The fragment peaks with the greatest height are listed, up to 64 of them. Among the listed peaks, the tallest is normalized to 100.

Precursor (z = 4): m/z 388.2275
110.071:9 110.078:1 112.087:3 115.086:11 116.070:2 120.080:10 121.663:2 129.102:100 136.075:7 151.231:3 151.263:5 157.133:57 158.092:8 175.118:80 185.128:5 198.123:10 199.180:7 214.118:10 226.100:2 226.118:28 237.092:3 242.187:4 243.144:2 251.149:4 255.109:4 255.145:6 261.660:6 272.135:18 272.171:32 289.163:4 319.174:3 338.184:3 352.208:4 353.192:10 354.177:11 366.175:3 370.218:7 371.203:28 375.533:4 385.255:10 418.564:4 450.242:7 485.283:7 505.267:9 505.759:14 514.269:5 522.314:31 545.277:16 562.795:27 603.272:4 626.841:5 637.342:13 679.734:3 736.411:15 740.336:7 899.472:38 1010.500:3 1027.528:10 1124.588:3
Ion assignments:
175.12: y1
272.17: y2
385.26: y3
522.31: y4
261.66: y4++
637.34: y5
319.17: y5++
736.41: y6
899.47: y7
450.24: y7++
1027.53: y8
514.27: y8++
1124.59: y9
562.80: y9++
375.53: y9+++
626.84: y10++
185.13: b2
158.09: y1-NH3
255.15: y2-NH3
1010.50: y8-NH3
505.27: y8-H2O++
505.76: y8-NH3++
157.13: a2
198.12: int. PQ-CO
226.12: int. PQ
242.19: int. IK
251.15: int. HI
366.18: int. DHI
603.27: int. PQYVD
740.34: int. PQYVDH
110.07: H immonium
112.09: R-NH3 immonium
136.08: Y immonium
Sequences that fit:
- AIIKPQYVDHIPR | 99%
Mods: none | Formula: C72H116N20O18 | Calculated monoisotopic mass: 1548.8776 Da | Precursor error: +2.1 ppm | Intensity explained: 63% | Cleavages seen: 11 of 12 | Protein: ABC transporter E family member 2 (ABCE2, Q8LPJ4) | Protein's organism: Arabidopsis thaliana | Order taken from the database: A1-I2

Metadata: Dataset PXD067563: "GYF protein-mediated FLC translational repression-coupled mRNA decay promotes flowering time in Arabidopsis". Sample species: Arabidopsis thaliana. Sample conditions: material: seedlings; time: 1 week old; genotype: wild type; treatment: GFP-Trap pull-down; extract: GFP-Trap immunoprecipitate, on-bead digest. Proteolysis: trypsin. The instrument was Orbitrap Eclipse, and the fragmentation method was HCD.